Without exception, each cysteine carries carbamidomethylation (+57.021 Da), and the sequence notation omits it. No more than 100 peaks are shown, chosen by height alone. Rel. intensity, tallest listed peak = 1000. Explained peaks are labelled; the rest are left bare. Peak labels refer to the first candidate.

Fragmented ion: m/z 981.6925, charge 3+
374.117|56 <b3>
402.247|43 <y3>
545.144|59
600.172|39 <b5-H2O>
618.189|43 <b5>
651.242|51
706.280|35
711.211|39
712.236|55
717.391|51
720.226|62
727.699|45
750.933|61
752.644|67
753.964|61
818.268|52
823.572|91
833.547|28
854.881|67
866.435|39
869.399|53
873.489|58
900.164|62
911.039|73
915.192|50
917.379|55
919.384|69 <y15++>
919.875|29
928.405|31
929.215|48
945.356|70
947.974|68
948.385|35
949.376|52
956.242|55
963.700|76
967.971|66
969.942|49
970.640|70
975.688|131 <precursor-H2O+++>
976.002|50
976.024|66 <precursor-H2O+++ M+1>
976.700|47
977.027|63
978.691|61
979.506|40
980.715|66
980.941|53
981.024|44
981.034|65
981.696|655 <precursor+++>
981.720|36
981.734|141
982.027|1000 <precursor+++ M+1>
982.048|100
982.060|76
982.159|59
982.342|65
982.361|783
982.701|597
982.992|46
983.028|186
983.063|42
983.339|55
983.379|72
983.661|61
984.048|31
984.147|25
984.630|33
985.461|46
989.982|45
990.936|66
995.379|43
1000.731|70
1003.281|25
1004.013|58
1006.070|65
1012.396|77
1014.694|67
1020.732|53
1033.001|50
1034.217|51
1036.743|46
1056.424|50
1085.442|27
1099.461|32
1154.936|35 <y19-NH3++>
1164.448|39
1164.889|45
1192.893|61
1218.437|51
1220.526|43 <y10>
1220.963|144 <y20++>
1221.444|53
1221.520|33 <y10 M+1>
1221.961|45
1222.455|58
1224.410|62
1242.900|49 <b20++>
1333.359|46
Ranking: {"EDEEDEEDDDVS[Phospho]HVDEEDCLGVQR": "90%"}
Calculated mass: 2942.0557 Da
Precursor error: -0.0 ppm
Share of listed intensity explained: 28%
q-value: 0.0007
Order not shown by the fragments: E1-E3, E6-D9, D10-V14, D15-L20, V22-R24

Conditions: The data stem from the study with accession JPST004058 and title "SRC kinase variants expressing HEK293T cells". Sample: Homo sapiens. Sample conditions: strain: HEK293T; material: cell lysate; extract: TiO2 phosphopeptide enrichment. The digest was prepared with trypsin.